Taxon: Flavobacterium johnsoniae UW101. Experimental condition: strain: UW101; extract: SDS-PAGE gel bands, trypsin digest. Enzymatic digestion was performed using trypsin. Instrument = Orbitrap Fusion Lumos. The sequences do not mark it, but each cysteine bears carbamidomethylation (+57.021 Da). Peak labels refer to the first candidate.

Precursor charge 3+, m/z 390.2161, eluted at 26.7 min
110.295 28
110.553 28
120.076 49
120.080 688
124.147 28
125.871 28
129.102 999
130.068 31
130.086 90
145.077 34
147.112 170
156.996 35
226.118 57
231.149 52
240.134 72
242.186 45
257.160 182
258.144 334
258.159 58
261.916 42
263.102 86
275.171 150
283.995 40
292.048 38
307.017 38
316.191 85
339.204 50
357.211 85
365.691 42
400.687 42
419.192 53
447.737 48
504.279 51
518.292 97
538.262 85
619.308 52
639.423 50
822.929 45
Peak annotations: y1 (147.112), y2 (275.171), y4 (518.292), y5 2+ (316.191), b4 (538.262), b7 2+ (447.737), y1-H2O (129.102), y1-NH3 (130.086), y2-H2O (257.160), y2-NH3 (258.144), b2-H2O (258.159), int LK (242.186), int FD (263.102), int DLK (357.211), int KFDL (504.279), immonium F (120.080)
Possible peptides:
* FKFDLKDQK	high
Modifications: none
Elemental formula: C55H85N13O15
Calculated mass: 1167.6288 Da
Share of listed intensity explained: 78%
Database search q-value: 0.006
Protein's organism: Flavobacterium johnsoniae
Precursor neutral mass: 1167.626 Da
Order not shown by the fragments: F1-D4, K6-D7